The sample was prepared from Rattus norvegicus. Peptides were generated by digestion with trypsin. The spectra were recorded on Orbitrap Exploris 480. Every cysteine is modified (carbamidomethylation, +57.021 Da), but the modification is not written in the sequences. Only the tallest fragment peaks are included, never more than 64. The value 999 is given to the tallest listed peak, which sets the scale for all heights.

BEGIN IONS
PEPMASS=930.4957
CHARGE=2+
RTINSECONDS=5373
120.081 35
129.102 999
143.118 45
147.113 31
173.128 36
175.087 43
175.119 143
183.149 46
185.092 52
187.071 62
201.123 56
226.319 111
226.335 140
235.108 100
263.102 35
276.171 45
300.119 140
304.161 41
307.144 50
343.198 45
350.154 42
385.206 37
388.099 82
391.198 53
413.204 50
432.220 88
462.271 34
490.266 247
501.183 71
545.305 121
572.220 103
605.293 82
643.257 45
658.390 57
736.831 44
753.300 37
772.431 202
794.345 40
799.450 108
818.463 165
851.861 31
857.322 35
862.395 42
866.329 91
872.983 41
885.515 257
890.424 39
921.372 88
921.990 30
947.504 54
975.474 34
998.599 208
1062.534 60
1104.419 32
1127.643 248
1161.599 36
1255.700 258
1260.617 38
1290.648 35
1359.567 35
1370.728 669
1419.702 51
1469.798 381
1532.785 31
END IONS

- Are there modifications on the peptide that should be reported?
  No, none.

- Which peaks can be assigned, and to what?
  y1	175.119
y2	304.161
y3	432.220
y4	545.305
y5	658.390
y6	772.431
y7	885.515
y8	998.599
y9	1127.643
y10	1255.700
y11	1370.728
y12	1469.798
y13++	799.450
y14++	872.983
b2	263.102
b3	391.198
b4	490.266
b5	605.293
b7	862.395
b8	975.474
a2	235.108
a4	462.271
parent-NH3++	921.990
FK internal	276.171
KVD internal	343.198
imm(F)	120.081

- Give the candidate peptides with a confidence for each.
  DFKVDQEIINIIQER
Estimated probability: 99%

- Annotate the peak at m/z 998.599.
  That peak, m/z 998.599, is y8: the last 8 residues (IINIIQER), charge 1+.

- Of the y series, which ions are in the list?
  y1, y2, y3, y4, y5, y6, y7, y8, y9, y10, y11, y12, y13 and y14.

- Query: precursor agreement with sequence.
  The error is -1.1 ppm, given a calculated m/z of 930.4967.